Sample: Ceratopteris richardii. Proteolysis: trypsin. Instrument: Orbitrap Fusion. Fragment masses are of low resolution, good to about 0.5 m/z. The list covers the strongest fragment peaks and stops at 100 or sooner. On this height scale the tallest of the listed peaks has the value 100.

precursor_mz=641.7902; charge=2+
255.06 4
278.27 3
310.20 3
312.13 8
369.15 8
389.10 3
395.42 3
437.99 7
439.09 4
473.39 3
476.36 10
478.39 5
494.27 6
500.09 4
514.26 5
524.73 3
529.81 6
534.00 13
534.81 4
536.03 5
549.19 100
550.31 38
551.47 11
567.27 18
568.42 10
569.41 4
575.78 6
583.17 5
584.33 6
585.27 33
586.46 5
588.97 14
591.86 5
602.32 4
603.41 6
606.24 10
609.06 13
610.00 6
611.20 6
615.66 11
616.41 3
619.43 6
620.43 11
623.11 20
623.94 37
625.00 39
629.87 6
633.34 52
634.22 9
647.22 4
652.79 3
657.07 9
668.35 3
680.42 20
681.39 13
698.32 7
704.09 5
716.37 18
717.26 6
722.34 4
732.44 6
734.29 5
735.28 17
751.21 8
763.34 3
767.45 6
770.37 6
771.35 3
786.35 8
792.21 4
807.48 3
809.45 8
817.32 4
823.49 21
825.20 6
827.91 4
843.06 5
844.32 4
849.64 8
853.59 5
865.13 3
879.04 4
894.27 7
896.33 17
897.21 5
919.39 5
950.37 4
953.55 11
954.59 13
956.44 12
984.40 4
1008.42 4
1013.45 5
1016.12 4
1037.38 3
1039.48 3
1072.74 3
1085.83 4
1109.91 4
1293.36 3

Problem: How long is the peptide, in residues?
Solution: The peptide has 11 residues.

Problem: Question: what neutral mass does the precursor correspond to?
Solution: 1281.566 Da [(m/z − 1.00728) × 2].

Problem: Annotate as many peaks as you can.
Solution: 549.19 is y4 | 680.42 is y5 +M | 809.45 is y6 +E | 896.33 is y7 +S | 953.55 is y8 +G | 534.00 is y9^2 +L | 603.41 is b6 | 734.29 is b7 +M | 312.13 is b3-H2O | 369.15 is b4-H2O | 585.27 is b6-H2O | 716.37 is b7-H2O | 550.31 is y4+i | 586.46 is b6-H2O+i | 717.26 is b7-H2O+i | 897.21 is y7+i

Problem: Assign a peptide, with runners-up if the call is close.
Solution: {"ESLGSEMPYNR": "high"}

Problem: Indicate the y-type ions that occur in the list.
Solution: y4, y5, y6, y7, y8 and y9.

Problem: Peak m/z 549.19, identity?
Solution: The ion y4 accounts for m/z 549.19: the last 4 residues (PYNR), charge 1+.